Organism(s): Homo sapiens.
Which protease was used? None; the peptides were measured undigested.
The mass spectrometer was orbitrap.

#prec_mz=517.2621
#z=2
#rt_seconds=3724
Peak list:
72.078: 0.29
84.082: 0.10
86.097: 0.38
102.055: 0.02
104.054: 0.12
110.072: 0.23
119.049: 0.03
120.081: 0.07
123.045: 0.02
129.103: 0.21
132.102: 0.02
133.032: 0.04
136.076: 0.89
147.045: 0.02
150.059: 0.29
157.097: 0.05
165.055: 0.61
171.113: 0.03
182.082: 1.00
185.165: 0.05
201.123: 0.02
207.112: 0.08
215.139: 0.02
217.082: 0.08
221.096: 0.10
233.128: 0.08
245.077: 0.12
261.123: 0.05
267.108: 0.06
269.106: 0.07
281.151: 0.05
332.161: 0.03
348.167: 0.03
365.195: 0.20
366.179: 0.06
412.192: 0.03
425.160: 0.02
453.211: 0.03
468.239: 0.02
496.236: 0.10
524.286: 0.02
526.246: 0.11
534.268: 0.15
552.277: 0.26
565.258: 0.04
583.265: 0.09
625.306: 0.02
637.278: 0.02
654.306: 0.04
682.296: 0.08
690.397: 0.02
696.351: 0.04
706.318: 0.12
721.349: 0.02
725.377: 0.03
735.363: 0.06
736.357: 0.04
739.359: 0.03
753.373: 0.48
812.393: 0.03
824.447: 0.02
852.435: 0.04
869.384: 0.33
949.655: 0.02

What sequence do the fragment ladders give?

Precursor: m/z 517.2621; charge: 2+; neutral mass: 1032.510 Da.

Starting from a proton (1.007), the b series reads from the N-terminus:
b? 365.195: +364.188 = a gap, not read here
b? 496.236: +131.041 = M
b? 583.265: +87.029 = S
b? 696.351: +113.086 = L/I
b? 753.373: +57.022 = G
b? 852.435: +99.062 = V
From the final b ion to the full peptide (MH+, water subtracted): 163.07 = Y

These steps get as far as {364.188}MSLGVY, leaving the gaps open. L stands for leucine or isoleucine, which have the same mass.

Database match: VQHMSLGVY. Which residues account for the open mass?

VQH weighs 364.186, for the gap of 364.188.
The whole peptide comes to 1032.506 Da, against 1032.510 measured.

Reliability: 0.99
Ions assigned: 86.097: imm L/I; 104.054: imm M; 110.072: imm H; 129.103: internal GV-CO; 136.076: imm Y; 157.097: internal GV; 171.113: internal LG; 182.082: y1; 201.123: internal SL; 269.106: internal HM; 281.151: y2; 348.167: b3-NH3; 365.195: b3; 468.239: a4; 496.236: b4; 565.258: b5-H2O; 583.265: b5; 696.351: b6; 725.377: a7; 735.363: b7-H2O; 736.357: b7-NH3; 753.373: b7; 824.447: a8; 852.435: b8